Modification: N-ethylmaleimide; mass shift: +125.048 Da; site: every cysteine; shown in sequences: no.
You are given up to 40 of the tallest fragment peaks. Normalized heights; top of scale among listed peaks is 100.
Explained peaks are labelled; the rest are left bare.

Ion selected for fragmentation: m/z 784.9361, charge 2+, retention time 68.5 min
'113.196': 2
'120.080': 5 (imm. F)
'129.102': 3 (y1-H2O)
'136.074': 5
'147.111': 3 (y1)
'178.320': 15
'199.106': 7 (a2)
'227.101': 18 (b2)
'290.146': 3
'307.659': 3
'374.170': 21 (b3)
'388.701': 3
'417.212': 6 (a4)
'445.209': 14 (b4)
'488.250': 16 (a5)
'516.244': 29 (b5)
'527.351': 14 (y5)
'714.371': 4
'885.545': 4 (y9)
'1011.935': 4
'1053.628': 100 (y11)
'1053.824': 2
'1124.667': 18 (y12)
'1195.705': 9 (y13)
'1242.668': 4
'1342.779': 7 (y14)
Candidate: PEFAAPAGSTIPVALK - 0.90
Modifications: none
Elemental formula: C73H117N17O21
Explained intensity: 86%
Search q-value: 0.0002
Observed mass: 1567.858 Da

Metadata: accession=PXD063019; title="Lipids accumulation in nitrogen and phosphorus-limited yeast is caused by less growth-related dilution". Species in the dataset: Yarrowia lipolytica and Rhodotorula toruloides. The peptides come from proteins digested with trypsin. Fragmentation method: HCD.